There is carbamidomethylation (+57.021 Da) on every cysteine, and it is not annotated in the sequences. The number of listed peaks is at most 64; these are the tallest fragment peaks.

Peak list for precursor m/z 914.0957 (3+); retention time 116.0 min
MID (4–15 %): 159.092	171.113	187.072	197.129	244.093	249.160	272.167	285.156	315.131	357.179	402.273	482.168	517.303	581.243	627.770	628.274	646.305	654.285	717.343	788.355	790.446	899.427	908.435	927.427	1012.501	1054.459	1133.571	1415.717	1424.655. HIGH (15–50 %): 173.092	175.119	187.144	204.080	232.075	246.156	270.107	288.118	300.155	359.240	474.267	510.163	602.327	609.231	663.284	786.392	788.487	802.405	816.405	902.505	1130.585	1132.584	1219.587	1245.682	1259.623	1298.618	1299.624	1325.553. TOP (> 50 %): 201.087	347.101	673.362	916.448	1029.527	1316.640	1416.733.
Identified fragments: 175.119 = y1 +R, 246.156 = y2 +A, 359.240 = y3 +L, 474.267 = y4 +D, 602.327 = y5 +Q, 673.362 = y6 +A, 802.405 = y7 +E, 916.448 = y8 +N, 1029.527 = y9 +L, 1130.585 = y10 +T, 1259.623 = y11 +E, 1316.640 = y12 +G, 1415.717 = y13 +V, 908.435 = y17^2, 232.075 = b2 +CA, 347.101 = b3 +D, 510.163 = b4 +Y, 609.231 = b5 +V, 1054.459 = b9, 627.770 = b11^2 +AE, 1325.553 = b12 +A, 663.284 = b12^2, 1424.655 = b13 +V, 899.427 = y8-17, 1012.501 = y9-17, 1298.618 = y12-18, 1299.624 = y12-17, 654.285 = b12-18^2, 204.080 = a2, 482.168 = a4, 171.113 = int(AV), 173.092 = int(EA-28), 187.072 = int(AD), 201.087 = int(EA), 244.093 = int(NE), 270.107 = int(GET-18), 288.118 = int(GET), 300.155 = int(EAV), 315.131 = int(NEA), 357.179 = int(LNE), 628.274 = b11^2 M+1
Likeliest peptide: CADYVSKTEAEAVGETLNEAQDLAR
How sure: 0.99
Alternatives: none
Mods: only the fixed ones | Chemical formula: C113H182N32O45S | Matched intensity: 73% | Backbone bonds with an ion: 20 of 24 | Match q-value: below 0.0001 | Protein's organism: Ruegeria pomeroyi | Precursor neutral mass: 2739.265 Da

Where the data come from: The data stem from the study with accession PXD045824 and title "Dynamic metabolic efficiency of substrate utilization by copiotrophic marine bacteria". Species listed for the study: Alteromonas macleodii and Ruegeria pomeroyi DSS-3. Conditions of this sample: strain: DSS-3; material: cells; medium: glucose + acetate. The sample was digested using trypsin. Instrument: Orbitrap Fusion.